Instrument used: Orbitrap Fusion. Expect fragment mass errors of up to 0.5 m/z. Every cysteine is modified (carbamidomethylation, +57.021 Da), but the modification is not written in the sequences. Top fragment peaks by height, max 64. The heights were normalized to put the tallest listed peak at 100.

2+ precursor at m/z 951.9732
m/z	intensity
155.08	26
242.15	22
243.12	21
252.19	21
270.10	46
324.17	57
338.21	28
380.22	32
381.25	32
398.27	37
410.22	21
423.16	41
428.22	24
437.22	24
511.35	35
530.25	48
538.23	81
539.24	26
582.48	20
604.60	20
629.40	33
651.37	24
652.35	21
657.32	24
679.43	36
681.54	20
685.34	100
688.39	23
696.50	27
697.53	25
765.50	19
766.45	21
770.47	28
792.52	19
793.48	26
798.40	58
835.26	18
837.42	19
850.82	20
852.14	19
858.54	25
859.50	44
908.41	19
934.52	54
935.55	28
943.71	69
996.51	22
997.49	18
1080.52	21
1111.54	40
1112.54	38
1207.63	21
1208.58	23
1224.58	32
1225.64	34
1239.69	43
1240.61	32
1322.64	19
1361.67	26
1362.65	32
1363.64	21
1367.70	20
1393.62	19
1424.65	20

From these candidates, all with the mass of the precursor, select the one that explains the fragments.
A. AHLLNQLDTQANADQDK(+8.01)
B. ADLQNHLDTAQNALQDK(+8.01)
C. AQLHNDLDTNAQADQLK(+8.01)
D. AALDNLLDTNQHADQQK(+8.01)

B
Count the b and y ions that match: 3 for A, 17 for B, 10 for C and 3 for D.

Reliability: very strong
Fragment ions: 155.08 = y1+, 270.10 = y2+, 398.27 = y3+, 511.35 = y4+, 582.48 = y5+, 696.50 = y6+, 996.51 = y9+, 1111.54 = y10+, 1224.58 = y11+, 1361.67 = y12+, 681.54 = y12++, 428.22 = b4+, 679.43 = b6+, 792.52 = b7+, 1207.63 = b11+, 252.19 = y2-H2O+, 410.22 = b4-H2O+, 651.37 = a6+